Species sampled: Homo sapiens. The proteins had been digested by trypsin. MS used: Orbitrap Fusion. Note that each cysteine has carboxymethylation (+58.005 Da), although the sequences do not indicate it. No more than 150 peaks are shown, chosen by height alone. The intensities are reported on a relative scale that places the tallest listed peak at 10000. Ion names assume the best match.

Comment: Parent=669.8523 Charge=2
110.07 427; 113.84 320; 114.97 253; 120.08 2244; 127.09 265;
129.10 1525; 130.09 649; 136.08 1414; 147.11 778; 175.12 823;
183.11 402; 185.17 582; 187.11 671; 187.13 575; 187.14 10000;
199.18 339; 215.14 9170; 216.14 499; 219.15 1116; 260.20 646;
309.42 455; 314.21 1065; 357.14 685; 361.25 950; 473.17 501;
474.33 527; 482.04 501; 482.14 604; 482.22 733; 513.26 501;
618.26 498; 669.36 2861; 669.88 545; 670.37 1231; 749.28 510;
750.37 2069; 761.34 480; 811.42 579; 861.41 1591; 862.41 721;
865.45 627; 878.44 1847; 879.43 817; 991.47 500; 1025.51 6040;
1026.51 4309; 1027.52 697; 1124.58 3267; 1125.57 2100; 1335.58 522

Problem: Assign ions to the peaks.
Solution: 120.08 = immonium F, 129.10 = y(1)-H2O+, 130.09 = y(1)-NH3+, 147.11 = y(1)+, 187.14 = a(2)+, 215.14 = b(2)+, 216.14 = b(2)+ isotope, 260.20 = y(2)+, 314.21 = b(3)+, 361.25 = y(3)+, 474.33 = y(4)+, 513.26 = y(8)++, 750.37 = y(6)+, 861.41 = y(7)-NH3+, 862.41 = y(7)-NH3+ isotope, 878.44 = y(7)+, 879.43 = y(7)+ isotope, 1025.51 = y(8)+, 1026.51 = y(8)+ isotope, 1124.58 = y(9)+, 1125.57 = y(9)+ isotope

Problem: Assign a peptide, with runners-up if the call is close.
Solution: {"TLVFQCDLTLK": 0.99}

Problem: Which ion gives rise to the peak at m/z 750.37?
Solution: That's y(6)+ at m/z 750.37, in other words the last 6 residues (CDLTLK), charge 1+.

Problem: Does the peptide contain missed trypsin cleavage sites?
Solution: Zero missed sites.